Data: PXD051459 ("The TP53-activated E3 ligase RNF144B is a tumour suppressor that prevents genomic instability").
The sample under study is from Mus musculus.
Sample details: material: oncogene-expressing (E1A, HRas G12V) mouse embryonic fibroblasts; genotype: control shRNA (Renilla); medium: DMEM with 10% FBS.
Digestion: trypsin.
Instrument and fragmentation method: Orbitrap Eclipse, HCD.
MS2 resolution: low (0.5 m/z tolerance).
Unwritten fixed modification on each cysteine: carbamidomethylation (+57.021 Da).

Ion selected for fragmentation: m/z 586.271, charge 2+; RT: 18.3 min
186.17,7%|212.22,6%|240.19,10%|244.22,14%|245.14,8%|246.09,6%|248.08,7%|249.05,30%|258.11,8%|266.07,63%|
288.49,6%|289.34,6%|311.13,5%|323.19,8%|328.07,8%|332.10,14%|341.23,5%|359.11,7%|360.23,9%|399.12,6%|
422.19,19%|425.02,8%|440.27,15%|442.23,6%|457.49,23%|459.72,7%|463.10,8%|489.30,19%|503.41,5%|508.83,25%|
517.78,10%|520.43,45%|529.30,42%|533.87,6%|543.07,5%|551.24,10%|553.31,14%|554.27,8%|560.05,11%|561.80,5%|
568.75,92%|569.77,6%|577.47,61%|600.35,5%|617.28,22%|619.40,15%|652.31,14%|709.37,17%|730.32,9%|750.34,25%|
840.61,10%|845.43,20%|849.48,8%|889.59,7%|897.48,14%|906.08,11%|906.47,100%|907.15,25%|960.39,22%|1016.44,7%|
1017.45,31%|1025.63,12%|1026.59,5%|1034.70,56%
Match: NPDDLQEANR
Estimated probability: 99%
Alternatives: none close
Modifications: none; Calculated monoisotopic mass: 1170.5265 Da; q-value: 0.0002; From protein: ADP-ribosylation factor-binding protein GGA3 (Gga3, Q8BMI3); Order not fixed by the main ion series: N9-R10
Peak labels: 212.22: b2, 289.34: y2, 360.23: y3, 425.02: b4-NH3, 442.23: b4, 489.30: y4, 520.43: y9-H2O(2+), 529.30: y9(2+), 577.47: parent-H2O(2+), 600.35: y5-NH3, 617.28: y5, 730.32: y6, 845.43: y7, 960.39: y8